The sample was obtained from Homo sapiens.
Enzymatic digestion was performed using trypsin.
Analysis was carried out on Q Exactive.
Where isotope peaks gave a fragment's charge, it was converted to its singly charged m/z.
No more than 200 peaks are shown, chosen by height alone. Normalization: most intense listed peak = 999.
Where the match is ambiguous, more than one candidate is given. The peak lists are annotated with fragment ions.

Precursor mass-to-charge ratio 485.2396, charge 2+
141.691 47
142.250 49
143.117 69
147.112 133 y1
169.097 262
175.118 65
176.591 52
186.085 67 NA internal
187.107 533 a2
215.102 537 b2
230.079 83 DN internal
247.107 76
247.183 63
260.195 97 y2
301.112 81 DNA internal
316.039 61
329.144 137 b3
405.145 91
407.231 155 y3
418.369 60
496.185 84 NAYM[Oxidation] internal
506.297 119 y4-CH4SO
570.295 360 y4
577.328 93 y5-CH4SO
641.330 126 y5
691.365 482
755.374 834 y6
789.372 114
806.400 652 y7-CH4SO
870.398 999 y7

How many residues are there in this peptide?
Peptide length = 8 residues.

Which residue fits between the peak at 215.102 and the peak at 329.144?
The two peaks differ by 114.042; this matches asparagine (N), residue mass 114.043.

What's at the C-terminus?
K (lysine).

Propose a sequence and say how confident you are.
VDNAYM[Oxidation]IK - 99%

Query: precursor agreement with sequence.
The computed m/z is 485.2391; the error is therefore +1.0 ppm.